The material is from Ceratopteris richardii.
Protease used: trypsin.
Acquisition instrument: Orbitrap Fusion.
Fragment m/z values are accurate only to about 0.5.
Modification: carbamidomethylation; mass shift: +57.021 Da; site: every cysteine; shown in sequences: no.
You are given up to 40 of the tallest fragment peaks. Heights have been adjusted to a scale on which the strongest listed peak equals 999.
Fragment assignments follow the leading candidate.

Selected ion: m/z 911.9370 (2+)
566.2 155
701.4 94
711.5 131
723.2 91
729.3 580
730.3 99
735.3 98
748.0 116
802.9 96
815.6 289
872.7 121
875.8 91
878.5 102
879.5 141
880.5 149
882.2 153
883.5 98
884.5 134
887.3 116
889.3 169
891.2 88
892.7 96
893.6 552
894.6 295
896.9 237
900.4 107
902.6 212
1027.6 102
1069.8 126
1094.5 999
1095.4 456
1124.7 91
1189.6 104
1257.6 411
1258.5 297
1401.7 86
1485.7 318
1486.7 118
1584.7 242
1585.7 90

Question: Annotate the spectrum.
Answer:
- y7+, 735.3
- y10+, 1094.5
- y11+, 1257.6
- y13+, 1485.7
- y14+, 1584.7
- b5+, 566.2
- b6+, 729.3
- b10+, 1189.6
- b12+, 1401.7
- a6+ or b12++, 701.4
- b6+ isotope, 730.3
- y10+ isotope, 1095.4
- y11+ isotope, 1258.5
- y13+ isotope, 1486.7
- y14+ isotope, 1585.7

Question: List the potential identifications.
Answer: THVDIYPDFTPDFGAK (confident)

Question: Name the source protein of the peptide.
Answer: Uridine 5'-monophosphate synthase (KP509_27G060200, A0A8T2RIA9), residues 272 to 287.

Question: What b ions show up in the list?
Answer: b5, b6, b10 and b12.

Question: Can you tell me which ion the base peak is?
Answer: Peak at m/z 1094.5, assigned y10+: the last 10 residues (PDFTPDFGAK), charge 1+.

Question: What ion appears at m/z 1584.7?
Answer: You are looking at y14+ at m/z 1584.7, which corresponds to the last 14 residues (VDIYPDFTPDFGAK), charge 1+.